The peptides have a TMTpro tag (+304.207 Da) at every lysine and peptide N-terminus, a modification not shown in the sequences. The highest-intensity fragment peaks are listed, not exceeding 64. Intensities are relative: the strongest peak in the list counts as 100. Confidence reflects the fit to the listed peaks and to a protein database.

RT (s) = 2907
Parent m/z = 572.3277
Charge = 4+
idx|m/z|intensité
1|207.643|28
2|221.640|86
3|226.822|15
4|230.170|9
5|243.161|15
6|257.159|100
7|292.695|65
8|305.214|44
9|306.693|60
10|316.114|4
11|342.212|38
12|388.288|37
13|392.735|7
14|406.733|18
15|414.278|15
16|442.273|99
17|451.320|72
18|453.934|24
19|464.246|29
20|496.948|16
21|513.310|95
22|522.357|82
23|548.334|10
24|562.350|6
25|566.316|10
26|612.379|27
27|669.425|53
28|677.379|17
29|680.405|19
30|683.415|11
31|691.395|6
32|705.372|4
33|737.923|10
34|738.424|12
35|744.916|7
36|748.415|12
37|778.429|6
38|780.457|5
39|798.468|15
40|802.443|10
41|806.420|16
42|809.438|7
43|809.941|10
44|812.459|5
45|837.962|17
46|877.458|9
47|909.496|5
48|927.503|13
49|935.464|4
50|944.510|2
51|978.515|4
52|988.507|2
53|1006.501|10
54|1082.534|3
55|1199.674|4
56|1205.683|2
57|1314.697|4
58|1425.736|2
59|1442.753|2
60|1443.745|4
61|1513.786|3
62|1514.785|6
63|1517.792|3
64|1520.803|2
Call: HAVAEDKEEFAK, confident
Formula: C84[13C]21H167N19[15N]6O30 | Bonds covered: 11 of 11 | Protein's organism: Bdellovibrio bacteriovorus | Stretches of unproven order: none
Explained peaks:
221.64,b1++
257.16,b2++
305.21,cleaved tag
306.69,b3++
316.11,int(AED)
342.21,b4++
406.73,b5++
414.28,a1+
442.27,b1+
451.32,y1+
453.93,b7+++
464.25,b6++
496.95,b8+++
513.31,b2+
522.36,y2+
548.33,int(DK)
562.35,int(KE)
612.38,b3+
669.43,y3+
677.38,int(EDK)
683.42,b4+
691.40,int(KEE)
737.92,y7++
738.42,y7++ 13C
744.92,b8++
748.42,int(AEDK)
780.46,y4-H2O+
798.47,y4+
802.44,y8++
806.42,int(EDKE)
809.44,b9++
809.94,b9++ 13C
812.46,b5+
837.96,y9++
909.50,y5-H2O+

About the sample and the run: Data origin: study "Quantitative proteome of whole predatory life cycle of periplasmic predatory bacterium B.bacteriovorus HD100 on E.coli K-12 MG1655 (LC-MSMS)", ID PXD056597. The sample analysed here came from Bdellovibrio bacteriovorus HD100. Sample details: strain: HD100 and K-12 MG1655; material: cell pellet; genotype: wild type; medium: Ca/HEPES buffer. The sample was digested using trypsin. Spectrometer: Orbitrap Fusion Lumos.